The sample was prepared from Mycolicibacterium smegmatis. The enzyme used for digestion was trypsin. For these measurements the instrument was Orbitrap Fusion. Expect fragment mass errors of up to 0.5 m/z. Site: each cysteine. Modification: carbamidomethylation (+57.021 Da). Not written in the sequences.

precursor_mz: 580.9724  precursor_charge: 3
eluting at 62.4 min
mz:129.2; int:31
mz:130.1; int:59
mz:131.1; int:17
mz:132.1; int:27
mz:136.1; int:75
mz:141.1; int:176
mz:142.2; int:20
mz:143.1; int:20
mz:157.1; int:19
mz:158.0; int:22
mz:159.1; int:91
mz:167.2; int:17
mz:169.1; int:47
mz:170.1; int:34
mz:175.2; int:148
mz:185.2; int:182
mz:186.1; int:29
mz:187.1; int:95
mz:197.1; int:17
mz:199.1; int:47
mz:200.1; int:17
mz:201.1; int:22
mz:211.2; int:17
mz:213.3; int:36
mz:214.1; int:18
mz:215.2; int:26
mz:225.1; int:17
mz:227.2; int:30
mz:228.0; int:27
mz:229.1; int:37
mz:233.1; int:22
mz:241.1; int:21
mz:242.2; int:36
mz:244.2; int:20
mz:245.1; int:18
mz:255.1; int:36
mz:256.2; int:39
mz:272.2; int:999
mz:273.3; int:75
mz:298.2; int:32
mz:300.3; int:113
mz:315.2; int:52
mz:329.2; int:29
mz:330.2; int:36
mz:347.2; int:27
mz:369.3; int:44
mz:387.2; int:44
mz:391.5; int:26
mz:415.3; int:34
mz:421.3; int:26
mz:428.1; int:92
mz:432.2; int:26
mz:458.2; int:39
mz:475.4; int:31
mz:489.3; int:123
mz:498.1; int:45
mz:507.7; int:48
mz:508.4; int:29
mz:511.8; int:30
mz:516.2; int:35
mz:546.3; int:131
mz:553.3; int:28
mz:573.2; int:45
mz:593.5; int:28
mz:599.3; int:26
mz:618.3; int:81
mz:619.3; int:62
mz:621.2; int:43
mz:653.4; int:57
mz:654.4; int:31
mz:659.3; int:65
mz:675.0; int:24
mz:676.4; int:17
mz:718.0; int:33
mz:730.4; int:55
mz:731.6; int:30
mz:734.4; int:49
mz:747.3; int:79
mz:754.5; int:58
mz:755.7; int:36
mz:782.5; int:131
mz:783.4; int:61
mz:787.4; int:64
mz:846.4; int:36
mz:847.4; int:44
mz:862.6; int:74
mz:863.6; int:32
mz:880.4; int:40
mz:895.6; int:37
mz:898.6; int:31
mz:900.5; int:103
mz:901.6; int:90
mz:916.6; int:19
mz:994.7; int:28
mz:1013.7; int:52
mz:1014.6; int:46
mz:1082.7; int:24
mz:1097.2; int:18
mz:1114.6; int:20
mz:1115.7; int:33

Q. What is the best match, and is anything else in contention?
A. TARPLNELVEEGWAR
How sure: almost certain, 99%

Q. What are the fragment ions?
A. 175.2 is y1, 782.5 is b7, 489.3 is y4, 159.1 is W immonium, 618.3 is y5, 747.3 is y6, 783.4 is b7 iso1, 653.4 is b6, 895.6 is b8, 229.1 is y2-NH3, 846.4 is y7, 654.4 is b6 iso1, 329.2 is b3, 994.7 is b9, 432.2 is y3

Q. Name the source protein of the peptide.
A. Uracil-DNA glycosylase (ung, A0QV01), residues 2 to 16.

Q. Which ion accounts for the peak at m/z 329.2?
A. m/z 329.2 is labelled b3, which refers to the first 3 residues (TAR), charge 1+.